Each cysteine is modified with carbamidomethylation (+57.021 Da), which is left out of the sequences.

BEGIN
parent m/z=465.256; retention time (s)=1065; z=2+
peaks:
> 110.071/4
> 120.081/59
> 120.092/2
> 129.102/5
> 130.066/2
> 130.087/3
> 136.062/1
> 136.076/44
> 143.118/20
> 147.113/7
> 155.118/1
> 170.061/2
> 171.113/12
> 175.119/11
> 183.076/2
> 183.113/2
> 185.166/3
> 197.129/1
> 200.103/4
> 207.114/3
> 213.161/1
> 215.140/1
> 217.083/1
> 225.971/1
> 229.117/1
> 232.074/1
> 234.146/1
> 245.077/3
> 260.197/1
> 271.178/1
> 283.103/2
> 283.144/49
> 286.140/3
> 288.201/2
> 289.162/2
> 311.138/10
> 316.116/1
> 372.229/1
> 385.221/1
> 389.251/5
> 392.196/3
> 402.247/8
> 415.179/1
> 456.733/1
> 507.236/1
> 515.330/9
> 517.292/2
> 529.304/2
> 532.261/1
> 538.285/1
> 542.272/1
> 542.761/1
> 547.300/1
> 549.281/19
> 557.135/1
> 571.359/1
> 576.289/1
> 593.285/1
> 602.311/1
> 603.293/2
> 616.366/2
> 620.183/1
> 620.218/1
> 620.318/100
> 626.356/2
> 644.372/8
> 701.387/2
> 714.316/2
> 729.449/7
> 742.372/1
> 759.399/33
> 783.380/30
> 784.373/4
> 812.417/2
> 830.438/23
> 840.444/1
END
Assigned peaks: 759.399 y6, 830.438 y7, 143.118 a2, 171.113 b2, 175.119 y1, 515.330 y4, 644.372 y5, 402.247 y3, 286.140 b3, 289.162 y2, 626.356 y5-H2O, 316.116 int ADE, 742.372 y6-NH3, 415.179 b4, 385.221 y3-NH3
ID: VADELLNR - secure, 99%
Elemental formula: C39H68N12O14 | Share of listed intensity explained: 24% | Bond coverage: 7 of 7 | Stretches of unproven order: none
Likely also present: FYACTLR/2 at m/z 465.73, with 288.201 y2, 311.138 b2, 389.251 y3, 549.281 y4, 620.318 y5, 783.380 y6

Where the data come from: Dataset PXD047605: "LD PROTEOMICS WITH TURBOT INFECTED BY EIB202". Organism(s): Scophthalmus maximus. Recorded for this sample: material: liver lipid droplets; time: 48 hours post-injection; treatment: PBS injection (control). Cleaved with trypsin. Recorded with HCD fragmentation (instrument: Q Exactive HF).